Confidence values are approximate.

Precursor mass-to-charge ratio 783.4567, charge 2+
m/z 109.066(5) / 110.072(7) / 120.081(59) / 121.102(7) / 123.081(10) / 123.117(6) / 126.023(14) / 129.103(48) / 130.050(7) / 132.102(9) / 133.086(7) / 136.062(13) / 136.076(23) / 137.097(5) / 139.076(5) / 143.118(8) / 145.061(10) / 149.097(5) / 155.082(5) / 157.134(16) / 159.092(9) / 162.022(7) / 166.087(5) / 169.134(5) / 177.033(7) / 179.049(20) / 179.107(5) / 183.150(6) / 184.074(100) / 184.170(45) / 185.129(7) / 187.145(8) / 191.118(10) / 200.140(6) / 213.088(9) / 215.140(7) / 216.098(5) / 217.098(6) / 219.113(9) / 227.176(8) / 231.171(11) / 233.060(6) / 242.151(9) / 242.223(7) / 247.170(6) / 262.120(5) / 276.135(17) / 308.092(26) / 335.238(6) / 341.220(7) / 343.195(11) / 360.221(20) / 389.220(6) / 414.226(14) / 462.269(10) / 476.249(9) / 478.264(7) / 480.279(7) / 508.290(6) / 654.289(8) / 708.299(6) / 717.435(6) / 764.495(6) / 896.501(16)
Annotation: 132.102 is y(1) +L | 231.171 is y(2) +V | 219.113 is b(2) +AF | 276.135 is b(3) +G | 389.220 is b(4) +I | 896.501 is b(9) | 341.220 is y(3)-H2O | 191.118 is a(2) | 110.072 is immonium H | 120.081 is immonium F
Assignment: AFGILASHVPTLQVL
How sure: very likely, 90%
Modifications: none; Molecular formula: C74H120N18O19; Calculated mass: 1564.8977 Da; Precursor error: +0.7 ppm; Cleavages seen: 6 of 14; Neutral mass: 1564.899 Da

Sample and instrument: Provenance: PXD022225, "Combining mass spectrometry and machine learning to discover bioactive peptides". The sample was prepared from Mus musculus. Take into account that no protease digestion was applied to these peptides. These are HCD spectra.